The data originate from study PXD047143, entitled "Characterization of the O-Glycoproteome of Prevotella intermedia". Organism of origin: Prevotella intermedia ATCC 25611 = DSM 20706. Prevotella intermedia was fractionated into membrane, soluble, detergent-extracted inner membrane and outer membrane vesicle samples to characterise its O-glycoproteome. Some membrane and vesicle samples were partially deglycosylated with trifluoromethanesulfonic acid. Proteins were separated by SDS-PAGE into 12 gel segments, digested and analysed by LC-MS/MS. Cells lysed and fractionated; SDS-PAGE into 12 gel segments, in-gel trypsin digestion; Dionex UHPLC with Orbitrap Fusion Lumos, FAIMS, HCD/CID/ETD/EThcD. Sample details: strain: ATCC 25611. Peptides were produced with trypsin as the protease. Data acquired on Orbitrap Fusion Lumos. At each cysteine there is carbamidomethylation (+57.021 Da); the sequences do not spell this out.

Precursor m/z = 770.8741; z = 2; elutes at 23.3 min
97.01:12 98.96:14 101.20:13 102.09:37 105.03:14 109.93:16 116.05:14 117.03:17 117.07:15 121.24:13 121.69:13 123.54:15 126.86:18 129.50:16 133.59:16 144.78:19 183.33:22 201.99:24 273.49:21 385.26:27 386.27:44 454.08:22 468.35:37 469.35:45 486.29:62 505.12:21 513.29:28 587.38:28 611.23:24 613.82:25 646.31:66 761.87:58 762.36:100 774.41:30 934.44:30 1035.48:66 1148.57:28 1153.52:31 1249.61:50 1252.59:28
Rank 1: QYTLTCKGETSPR, probability 99%
PTMs: only the fixed ones | Molecular formula: C64H105N19O23S | Cleavages seen: 6 of 12 | Order taken from the database: Q1-Y2, G8-R13
Assigned peaks: 646.31 (y(6)), 761.87 (p-H2O²⁺), 762.36 (p-NH3²⁺), 774.41 (y(7)), 934.44 (y(8)), 1035.48 (y(9)), 1148.57 (y(10)), 1249.61 (y(11))